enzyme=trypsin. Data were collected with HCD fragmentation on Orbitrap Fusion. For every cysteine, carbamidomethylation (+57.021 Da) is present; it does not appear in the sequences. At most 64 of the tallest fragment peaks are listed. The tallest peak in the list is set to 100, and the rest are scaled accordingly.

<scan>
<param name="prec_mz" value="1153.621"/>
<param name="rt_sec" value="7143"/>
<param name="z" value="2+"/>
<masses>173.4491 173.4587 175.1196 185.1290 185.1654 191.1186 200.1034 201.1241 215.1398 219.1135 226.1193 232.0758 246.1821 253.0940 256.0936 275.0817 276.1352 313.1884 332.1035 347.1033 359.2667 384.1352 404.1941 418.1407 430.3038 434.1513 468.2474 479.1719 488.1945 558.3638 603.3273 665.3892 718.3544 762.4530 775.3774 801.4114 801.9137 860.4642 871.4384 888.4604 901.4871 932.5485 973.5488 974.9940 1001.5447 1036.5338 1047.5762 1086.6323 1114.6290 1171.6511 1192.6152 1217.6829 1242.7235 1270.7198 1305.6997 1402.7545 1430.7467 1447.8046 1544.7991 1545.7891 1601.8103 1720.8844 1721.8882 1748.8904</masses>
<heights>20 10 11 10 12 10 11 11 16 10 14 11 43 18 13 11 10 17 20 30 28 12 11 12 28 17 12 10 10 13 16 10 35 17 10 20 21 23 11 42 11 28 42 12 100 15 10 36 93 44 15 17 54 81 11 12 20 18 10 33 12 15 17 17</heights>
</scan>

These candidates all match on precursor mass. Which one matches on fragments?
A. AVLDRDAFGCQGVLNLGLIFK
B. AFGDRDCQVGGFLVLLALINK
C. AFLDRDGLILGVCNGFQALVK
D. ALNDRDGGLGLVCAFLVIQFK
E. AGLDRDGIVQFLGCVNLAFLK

AFLDRDGLILGVCNGFQALVK, choice C.

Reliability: 0.99
Annotation: {"y(2)": 246.1821, "y(3)": 359.2667, "y(4)": 430.3038, "y(5)": 558.3638, "y(7)": 762.4530, "y(9)": 1036.5338, "y(11)": 1192.6152, "y(12)": 1305.6997, "b(2)": 219.1135, "b(5)": 603.3273, "b(6)": 718.3544, "b(7)": 775.3774, "b(8)": 888.4604, "b(9)": 1001.5447, "b(10)": 1114.6290, "b(11)": 1171.6511, "b(12)": 1270.7198, "b(13)": 1430.7467, "b(14)": 1544.7991, "b(15)": 1601.8103, "b(15)++": 801.4114, "b(16)": 1748.8904, "b(8)-NH3": 871.4384, "a(2)": 191.1186, "a(8)": 860.4642, "a(9)": 973.5488, "a(10)": 1086.6323, "a(12)": 1242.7235, "a(13)": 1402.7545, "a(16)": 1720.8844, "internal AL": 185.1290, "internal QA": 200.1034, "internal CN": 275.0817, "internal FQ": 276.1352, "internal QAL": 313.1884, "internal CNG": 332.1035, "internal GFQA": 404.1941, "internal CNGF": 479.1719, "b(15)++ iso1": 801.9137, "a(16) iso1": 1721.8882}